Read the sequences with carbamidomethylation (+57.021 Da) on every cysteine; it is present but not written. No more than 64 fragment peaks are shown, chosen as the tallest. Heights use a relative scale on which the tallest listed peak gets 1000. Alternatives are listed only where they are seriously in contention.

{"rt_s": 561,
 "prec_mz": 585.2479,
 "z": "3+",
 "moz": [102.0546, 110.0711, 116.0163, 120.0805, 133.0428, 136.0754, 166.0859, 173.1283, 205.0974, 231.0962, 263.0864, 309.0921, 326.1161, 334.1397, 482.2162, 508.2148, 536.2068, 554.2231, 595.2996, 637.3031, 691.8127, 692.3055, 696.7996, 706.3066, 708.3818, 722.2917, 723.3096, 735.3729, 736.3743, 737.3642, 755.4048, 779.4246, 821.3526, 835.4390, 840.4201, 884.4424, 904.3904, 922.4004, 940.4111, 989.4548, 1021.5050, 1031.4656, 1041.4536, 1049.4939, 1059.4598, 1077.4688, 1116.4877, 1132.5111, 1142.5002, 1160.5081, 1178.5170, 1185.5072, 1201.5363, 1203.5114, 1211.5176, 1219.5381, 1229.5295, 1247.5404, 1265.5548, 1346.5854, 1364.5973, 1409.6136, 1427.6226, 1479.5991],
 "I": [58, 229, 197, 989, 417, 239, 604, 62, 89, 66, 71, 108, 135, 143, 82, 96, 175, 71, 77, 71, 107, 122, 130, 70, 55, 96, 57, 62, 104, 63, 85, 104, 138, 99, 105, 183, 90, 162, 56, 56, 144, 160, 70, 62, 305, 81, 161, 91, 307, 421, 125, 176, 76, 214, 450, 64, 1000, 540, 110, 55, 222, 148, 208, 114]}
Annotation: a1 (102.0546); Imm-H (110.0711); Imm-F (120.0805); Imm-C(cam) (133.0428); Imm-Y (136.0754); y1 (166.0859); a2 (231.0962); y2 (326.1161); int. SAHW (482.2162); b5-H2O (536.2068); b5 (554.2231); b6-H2O (722.2917); b7-H2O (821.3526); b8-H2O (922.4004); b8 (940.4111); b9-H2O (1059.4598); b9 (1077.4688); b10-H2O (1160.5081); b10 (1178.5170); b11-H2O (1247.5404); b11 (1265.5548)
Call: EESAHWVTHTSYCF (confidence 99%)
Modified residues: only the fixed ones
Formula: C78H104N20O25S
Theoretical neutral mass: 1752.7202 Da
Precursor error: +0.9 ppm
Explained intensity: 45%
Backbone bonds with an ion: 7 of 13
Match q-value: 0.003
Precursor neutral mass: 1752.722 Da

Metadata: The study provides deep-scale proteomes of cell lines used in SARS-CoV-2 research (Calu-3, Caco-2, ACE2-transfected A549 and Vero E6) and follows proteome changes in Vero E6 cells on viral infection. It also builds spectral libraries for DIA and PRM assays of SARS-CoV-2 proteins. Proteins were proteolysed with trypsin. Data were collected on Orbitrap Fusion Lumos.